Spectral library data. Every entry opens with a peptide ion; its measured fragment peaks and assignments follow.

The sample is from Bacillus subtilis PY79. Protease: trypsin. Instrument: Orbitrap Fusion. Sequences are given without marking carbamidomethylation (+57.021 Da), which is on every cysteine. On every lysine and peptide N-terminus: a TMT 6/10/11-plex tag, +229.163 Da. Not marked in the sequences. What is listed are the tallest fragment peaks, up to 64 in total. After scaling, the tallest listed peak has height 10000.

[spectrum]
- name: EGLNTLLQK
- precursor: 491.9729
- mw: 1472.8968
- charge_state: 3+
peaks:
110.07 = 808
120.08 = 500
136.08 = 376
150.11 = 212
175.12 = 234
176.16 = 608
197.13 = 210
230.17 = 3330 "cleaved tag"
243.67 = 220
244.16 = 238 "y2-NH3++"
245.08 = 225
248.18 = 1074
259.27 = 7012
285.21 = 480
313.21 = 1003
329.24 = 282
345.20 = 535
359.21 = 442 "b1+"
365.24 = 770
376.28 = 4329 "y1+"
377.21 = 1735
393.23 = 956
395.17 = 255
399.26 = 866
400.26 = 4592
401.23 = 479
416.24 = 1294 "b2+"
427.25 = 1080
428.25 = 10000
447.23 = 363
463.25 = 246
464.26 = 3879
469.30 = 437
486.32 = 325 "y2-H2O+"
487.31 = 1354 "y2-NH3+"
489.36 = 465
501.32 = 816 "a3+"
504.34 = 3735 "y2+"
511.24 = 239
529.32 = 2274 "b3+"
546.35 = 250
568.37 = 769
571.43 = 828
582.38 = 226
615.37 = 481 "a4+"
617.42 = 3232 "y3+"
627.41 = 2351
643.36 = 4727 "b4+"
659.31 = 220
681.45 = 564
698.41 = 566
700.39 = 806
716.42 = 1727 "a5+"
726.40 = 2859 "b5-H2O+"
730.50 = 244 "y4+"
744.41 = 4172 "b5+"
755.41 = 5942
765.46 = 637
767.52 = 449
811.49 = 395
812.48 = 230
829.50 = 493 "a6+"
855.47 = 366
857.50 = 803 "b6+"
Conf.: very strong, 99%

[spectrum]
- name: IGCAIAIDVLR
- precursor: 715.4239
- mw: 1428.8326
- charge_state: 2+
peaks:
110.07 = 186
158.09 = 262 "y1-NH3+"
169.13 = 403
175.12 = 1852 "y1+"
176.16 = 571
178.23 = 395
185.13 = 169
185.17 = 253
188.16 = 555
197.13 = 638
213.16 = 169
230.17 = 7271 "cleaved tag"
248.18 = 287
259.27 = 10000
271.18 = 410 "y2-NH3+"
288.20 = 266 "y2+"
289.10 = 319 "int GCA"
300.16 = 242 "int AID"
310.21 = 184
313.24 = 286
315.26 = 2612 "a1+"
316.18 = 163
343.25 = 2456 "b1+"
372.72 = 188
376.28 = 973
387.27 = 2827 "y3+"
400.28 = 294 "b2+"
402.18 = 156 "int GCAI"
440.31 = 162
473.22 = 431
502.30 = 180 "y4+"
503.27 = 424
505.32 = 534
532.31 = 334 "a3+"
539.38 = 233
560.31 = 826 "b3+"
602.34 = 347
603.35 = 391 "a4+"
618.41 = 264
631.34 = 1915 "b4+"
653.47 = 291
686.42 = 618 "y6+"
705.44 = 350
706.44 = 690
722.92 = 199
744.43 = 1547 "b5+"
776.47 = 348
777.48 = 700
799.51 = 306 "y7+"
815.47 = 1842 "b6+"
870.54 = 275 "y8+"
889.56 = 178
890.56 = 571
928.55 = 660 "b7+"
1013.64 = 168
1030.57 = 264 "y9+"
1043.58 = 3215 "b8+"
1086.69 = 1353
1087.59 = 2130 "y10+"
1142.65 = 354 "b9+"
1200.68 = 647
1254.69 = 619
1271.71 = 5356
1429.84 = 6016 "prec+"
Conf.: very strong, 99%